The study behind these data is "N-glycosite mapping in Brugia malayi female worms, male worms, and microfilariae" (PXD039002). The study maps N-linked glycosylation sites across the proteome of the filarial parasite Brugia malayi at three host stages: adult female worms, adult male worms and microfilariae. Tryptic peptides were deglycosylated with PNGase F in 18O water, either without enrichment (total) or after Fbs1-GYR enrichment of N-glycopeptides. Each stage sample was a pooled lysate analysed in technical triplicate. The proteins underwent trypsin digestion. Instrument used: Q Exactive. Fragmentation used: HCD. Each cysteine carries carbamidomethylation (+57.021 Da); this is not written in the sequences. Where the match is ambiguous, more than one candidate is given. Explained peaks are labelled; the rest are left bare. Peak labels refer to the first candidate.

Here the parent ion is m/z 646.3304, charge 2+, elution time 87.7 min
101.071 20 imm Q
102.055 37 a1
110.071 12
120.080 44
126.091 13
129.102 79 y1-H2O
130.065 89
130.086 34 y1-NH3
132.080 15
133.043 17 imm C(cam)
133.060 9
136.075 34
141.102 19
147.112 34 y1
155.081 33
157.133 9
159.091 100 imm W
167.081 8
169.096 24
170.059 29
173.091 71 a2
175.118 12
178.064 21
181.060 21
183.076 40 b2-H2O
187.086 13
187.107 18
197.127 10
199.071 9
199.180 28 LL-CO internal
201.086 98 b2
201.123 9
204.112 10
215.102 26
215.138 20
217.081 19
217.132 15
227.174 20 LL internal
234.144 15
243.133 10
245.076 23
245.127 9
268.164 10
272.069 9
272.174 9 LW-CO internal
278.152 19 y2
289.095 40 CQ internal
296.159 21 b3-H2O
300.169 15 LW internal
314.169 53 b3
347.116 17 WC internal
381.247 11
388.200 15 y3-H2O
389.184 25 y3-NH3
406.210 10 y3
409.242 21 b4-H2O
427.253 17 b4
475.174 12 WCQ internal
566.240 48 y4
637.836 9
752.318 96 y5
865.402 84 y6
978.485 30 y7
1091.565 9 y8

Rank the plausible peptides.
EALLLWCQMK
Estimated probability: 99%

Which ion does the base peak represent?
m/z 159.091: imm W, the immonium ion of tryptophan.

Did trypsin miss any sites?
Zero.

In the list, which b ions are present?
b2, b3 and b4.

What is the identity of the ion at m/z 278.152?
The peak at m/z 278.152 comes from y2, that is, the last 2 residues (MK), charge 1+.